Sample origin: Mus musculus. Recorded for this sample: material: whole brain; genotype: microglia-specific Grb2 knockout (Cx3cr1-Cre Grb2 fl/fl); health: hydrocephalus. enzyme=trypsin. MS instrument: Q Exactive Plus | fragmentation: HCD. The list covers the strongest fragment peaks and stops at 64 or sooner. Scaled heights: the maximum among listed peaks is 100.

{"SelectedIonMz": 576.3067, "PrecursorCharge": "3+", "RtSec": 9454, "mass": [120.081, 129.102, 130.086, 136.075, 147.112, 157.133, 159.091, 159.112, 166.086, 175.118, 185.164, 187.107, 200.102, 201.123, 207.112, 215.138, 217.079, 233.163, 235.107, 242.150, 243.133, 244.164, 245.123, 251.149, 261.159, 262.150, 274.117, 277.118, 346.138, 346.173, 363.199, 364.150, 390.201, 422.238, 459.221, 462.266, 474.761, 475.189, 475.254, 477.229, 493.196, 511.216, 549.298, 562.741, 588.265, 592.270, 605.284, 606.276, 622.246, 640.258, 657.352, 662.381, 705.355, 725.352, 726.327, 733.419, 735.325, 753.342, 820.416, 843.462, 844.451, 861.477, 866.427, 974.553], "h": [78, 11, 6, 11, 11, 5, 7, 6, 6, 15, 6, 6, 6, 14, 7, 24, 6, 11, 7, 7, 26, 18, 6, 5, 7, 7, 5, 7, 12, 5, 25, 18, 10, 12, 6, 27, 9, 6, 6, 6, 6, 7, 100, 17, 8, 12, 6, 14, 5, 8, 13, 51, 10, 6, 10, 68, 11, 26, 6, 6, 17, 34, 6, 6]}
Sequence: IEFSEFIQALSVTSR 0.99
PTMs: none | Calculated monoisotopic mass: 1725.8938 Da | Intensity explained: 76% | Source protein: Neuronal calcium sensor 1 (Ncs1, Q8BNY6) | Position in protein: 80-94 | Precursor neutral mass: 1725.898 Da
What each peak is: 175.118 y1; 262.150 y2; 363.199 y3; 462.266 y4; 549.298 y5; 662.381 y6; 733.419 y7; 861.477 y8; 974.553 y9; 243.133 b2; 390.201 b3; 477.229 b4; 606.276 b5; 753.342 b6; 866.427 b7; 245.123 y2-NH3; 346.173 y3-NH3; 843.462 y8-H2O; 844.451 y8-NH3; 422.238 y8-H2O++; 459.221 b4-H2O; 588.265 b5-H2O; 215.138 a2; 725.352 a6; 159.112 int. SV-CO; 187.107 int. SV; 200.102 int. QA; 201.123 int. LS; 207.112 int. FS-CO; 233.163 int. FI-CO; 235.107 int. FS; 242.150 int. IQ; 261.159 int. FI; 277.118 int. EF; 346.138 int. EFS-H2O; 364.150 int. EFS; 511.216 int. FSEF; 120.081 immonium F